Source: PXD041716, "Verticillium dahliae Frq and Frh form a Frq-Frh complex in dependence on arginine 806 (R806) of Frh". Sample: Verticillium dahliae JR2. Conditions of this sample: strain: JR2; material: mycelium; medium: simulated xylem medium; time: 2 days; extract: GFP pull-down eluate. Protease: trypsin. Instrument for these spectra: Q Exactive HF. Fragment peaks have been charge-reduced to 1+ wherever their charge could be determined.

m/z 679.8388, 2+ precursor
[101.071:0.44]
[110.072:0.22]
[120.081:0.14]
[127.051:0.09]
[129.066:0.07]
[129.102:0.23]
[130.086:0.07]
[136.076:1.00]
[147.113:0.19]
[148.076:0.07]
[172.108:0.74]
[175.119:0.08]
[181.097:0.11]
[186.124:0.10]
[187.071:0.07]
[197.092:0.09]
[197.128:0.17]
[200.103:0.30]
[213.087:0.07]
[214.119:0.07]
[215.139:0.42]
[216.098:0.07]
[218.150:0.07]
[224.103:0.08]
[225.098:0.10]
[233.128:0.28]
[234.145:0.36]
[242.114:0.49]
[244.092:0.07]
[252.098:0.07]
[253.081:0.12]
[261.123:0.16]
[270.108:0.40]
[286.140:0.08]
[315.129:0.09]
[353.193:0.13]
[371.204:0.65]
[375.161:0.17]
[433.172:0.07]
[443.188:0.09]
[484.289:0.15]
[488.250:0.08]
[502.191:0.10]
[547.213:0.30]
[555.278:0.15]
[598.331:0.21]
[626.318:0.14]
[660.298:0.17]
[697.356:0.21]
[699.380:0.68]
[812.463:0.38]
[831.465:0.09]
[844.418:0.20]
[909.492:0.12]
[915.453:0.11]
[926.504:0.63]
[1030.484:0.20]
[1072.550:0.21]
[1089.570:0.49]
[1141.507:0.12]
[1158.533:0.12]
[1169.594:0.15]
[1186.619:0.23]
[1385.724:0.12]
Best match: [+57.0215]-DPYNLTNIHSK
P(correct): 70%
Other possibilities: D[+57.0215]PYNLTNIHSK (prob. 20%)
Positional isomers that this scan does not fully resolve.
From protein: Ribosomal eL28/Mak16 domain-containing protein (BJF96_g4611, A0A2J8DQP3)
Species: Verticillium dahliae
Neutral mass: 1357.663 Da
Ions assigned (best match): 147.113 y1 | 234.145 y2 | 371.204 y3 | 484.289 y4 | 598.331 y5 | 699.380 y6 | 812.463 y7 | 926.504 y8 | 1089.570 y9 | 1186.619 y10 | 270.108 b2 | 433.172 b3 | 547.213 b4 | 660.298 b5 | 129.102 y1-18 | 130.086 y1-17 | 353.193 y3-18 | 1072.550 y9-17 | 1169.594 y10-17 | 252.098 b2-18 | 242.114 a2 | 197.128 internal LT-18 | 215.139 internal LT | 216.098 internal TN | 225.098 internal HS | 233.128 internal PY-28 | 261.123 internal PY | 488.250 internal PYNL | 110.072 immonium H | 136.076 immonium Y